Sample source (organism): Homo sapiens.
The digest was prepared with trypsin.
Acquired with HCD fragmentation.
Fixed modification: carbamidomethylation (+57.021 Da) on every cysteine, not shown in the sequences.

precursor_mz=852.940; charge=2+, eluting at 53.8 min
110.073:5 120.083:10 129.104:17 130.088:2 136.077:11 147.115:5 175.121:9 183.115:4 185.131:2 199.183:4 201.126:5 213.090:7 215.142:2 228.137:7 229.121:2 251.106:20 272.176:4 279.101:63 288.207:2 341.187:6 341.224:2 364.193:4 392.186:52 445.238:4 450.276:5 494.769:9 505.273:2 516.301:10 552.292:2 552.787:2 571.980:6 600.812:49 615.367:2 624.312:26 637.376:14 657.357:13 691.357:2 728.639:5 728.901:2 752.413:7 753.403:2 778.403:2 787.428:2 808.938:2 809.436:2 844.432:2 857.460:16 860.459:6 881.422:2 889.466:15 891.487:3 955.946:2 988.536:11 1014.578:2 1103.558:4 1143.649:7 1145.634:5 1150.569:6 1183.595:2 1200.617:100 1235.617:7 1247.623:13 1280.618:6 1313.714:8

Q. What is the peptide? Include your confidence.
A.
* DYLLPDVHDSVLYR (confident, 99%)

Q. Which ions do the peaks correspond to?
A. 110.073 imm H; 136.077 imm Y; 175.121 y1; 213.090 internal-PD; 251.106 a2; 279.101 b2; 364.193 a3; 392.186 b3; 445.238 y7 2+; 494.769 y8 2+; 505.273 b4; 600.812 y10 2+; 637.376 y5; 657.357 y11 2+; 752.413 y6; 844.432 p-NH3 2+; 889.466 y7; 988.536 y8; 1103.558 y9; 1183.595 y10-NH3; 1200.617 y10; 1313.714 y11

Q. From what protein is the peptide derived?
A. Fibronectin type III domain-containing protein 10 (FNDC10, F2Z333), residues 132 to 145.